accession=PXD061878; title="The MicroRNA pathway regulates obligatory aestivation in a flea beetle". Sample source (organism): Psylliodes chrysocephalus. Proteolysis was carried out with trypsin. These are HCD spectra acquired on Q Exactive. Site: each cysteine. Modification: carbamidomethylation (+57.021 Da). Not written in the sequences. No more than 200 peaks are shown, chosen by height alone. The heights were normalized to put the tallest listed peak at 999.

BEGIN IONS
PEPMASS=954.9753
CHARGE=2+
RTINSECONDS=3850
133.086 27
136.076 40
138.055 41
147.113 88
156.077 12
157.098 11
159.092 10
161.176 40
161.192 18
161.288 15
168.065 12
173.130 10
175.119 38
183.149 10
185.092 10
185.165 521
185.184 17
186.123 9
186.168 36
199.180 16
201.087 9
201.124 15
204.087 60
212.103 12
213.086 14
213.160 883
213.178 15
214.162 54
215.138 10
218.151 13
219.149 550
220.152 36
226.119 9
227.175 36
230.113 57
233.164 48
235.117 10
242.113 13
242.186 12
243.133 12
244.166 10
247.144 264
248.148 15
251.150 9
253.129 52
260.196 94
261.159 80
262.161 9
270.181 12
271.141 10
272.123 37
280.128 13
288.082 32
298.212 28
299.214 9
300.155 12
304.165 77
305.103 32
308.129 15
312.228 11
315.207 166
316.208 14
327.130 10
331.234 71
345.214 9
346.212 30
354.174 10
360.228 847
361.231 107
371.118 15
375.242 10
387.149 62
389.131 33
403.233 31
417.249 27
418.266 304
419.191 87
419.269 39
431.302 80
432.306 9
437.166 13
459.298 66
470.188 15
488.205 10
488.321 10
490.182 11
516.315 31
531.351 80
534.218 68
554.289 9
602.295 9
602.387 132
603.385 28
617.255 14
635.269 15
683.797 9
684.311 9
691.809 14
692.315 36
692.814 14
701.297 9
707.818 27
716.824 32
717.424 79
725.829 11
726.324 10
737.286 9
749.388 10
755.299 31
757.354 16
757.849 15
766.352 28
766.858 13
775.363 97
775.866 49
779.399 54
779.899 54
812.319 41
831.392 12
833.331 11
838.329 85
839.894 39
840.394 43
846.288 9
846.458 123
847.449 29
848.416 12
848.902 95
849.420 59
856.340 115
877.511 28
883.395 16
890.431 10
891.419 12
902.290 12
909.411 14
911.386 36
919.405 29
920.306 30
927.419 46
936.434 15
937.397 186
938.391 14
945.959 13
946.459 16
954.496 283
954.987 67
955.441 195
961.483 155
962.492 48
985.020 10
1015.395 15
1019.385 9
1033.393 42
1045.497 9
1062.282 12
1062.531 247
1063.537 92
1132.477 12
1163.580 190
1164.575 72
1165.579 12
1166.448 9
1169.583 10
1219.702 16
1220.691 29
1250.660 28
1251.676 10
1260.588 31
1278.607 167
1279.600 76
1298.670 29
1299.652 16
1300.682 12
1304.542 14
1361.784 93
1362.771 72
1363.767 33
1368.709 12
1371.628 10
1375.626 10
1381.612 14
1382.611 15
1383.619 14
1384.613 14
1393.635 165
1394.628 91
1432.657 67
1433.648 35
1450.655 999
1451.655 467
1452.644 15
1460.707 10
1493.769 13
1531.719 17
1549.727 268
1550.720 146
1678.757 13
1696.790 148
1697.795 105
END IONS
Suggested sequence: VIFVGDDTTDEDAISALK (near certain)
PTMs: none
Calculated monoisotopic mass: 1907.9364 Da
Precursor error: -0.2 ppm
Share of listed intensity explained: 71%
Bonds covered: 15 of 17
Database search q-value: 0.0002
Source protein: Trehalose 6-phosphate phosphatase (PSYICH_LOCUS522, A0A9P0G3K2)
Fragment assignments: 1450.655: y14, 213.160: b2, 360.228: b3, 219.149: internal FV-28, 185.165: a2, 1451.655: y14 M+1, 418.266: y4, 1549.727: y15, 247.144: internal FV, 1062.531: y10, 1163.580: y11, 1278.607: y12, 1393.635: y13, 961.483: y9, 1696.790: y16, 1550.720: y15 M+1, 602.387: y6, 846.458: y8, 361.231: b3 M+1, 1697.795: y16 M+1, 775.363: y15(2+), 848.902: y16(2+), 260.196: y2, 1063.537: y10 M+1, 1394.628: y13 M+1, 147.113: y1, 419.191: internal FVGD, 531.351: y5, 261.159: internal IF, 431.302: a4, 304.165: internal FVG, 1279.600: y12 M+1, 1164.575: y11 M+1, 331.234: y3, 1432.657: y14-18, 459.298: b4, 387.149: internal VGDD, 214.162: b2 M+1, 775.866: y15(2+) M+1, 233.164: internal IF-28, 962.492: y9 M+1, 840.394: y16-18(2+) M+1, 419.269: y4 M+1, 839.894: y16-18(2+), 272.123: internal VGD, 186.168: a2 M+1, 220.152: internal FV-28 M+1, 1433.648: y14-18 M+1, 389.131: internal GDDT, 716.824: y14-18(2+), 288.082: internal GDD, 516.315: b5, 1260.588: y12-18, 603.385: y6 M+1, 417.249: internal IFVG, 1531.719: y15-18, 201.124: internal IS, 248.148: internal FV M+1, 242.186: y2-18, 300.155: internal DAI, 1165.579: y11 M+2, 725.829: y14(2+), 157.098: internal VG, 173.130: internal IS-28, 488.321: a5, 1375.626: y13-18, 262.161: internal IF M+1, 432.306: a4 M+1